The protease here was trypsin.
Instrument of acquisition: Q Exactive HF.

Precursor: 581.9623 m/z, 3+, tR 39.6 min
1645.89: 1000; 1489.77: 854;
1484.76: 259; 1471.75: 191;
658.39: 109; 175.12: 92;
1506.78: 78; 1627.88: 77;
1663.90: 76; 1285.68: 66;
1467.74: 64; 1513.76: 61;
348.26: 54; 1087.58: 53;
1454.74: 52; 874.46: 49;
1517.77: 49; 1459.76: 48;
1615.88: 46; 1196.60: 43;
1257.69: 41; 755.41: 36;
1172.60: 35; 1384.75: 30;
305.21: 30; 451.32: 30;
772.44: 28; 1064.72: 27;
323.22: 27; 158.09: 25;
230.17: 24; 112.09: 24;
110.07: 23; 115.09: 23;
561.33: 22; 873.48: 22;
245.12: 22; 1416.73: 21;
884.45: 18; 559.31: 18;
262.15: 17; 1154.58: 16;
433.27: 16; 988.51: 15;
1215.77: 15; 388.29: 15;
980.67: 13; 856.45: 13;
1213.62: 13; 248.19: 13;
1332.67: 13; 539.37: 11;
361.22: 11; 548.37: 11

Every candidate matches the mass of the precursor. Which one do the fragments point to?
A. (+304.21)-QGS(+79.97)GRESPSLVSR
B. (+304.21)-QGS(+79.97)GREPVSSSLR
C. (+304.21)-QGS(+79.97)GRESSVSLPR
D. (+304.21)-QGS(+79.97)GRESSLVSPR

Option A.

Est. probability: 0.98
Peak identities: 175.12 -> y1 | 262.15 -> y2 | 361.22 -> y3 | 561.33 -> y5 | 658.39 -> y6 | 874.46 -> y8 | 1087.58 -> y10 | 433.27 -> b1 | 158.09 -> y1-NH3 | 245.12 -> y2-NH3 | 856.45 -> y8-H2O | 1213.62 -> y12-H3PO4 | 559.31 -> b3-H3PO4 | 772.44 -> b5-H3PO4 | 988.51 -> b7-H3PO4 | 1172.60 -> b9-H3PO4 | 1285.68 -> b10-H3PO4 | 1384.75 -> b11-H3PO4 | 112.09 -> immonium R-NH3 | 305.21 -> intact tag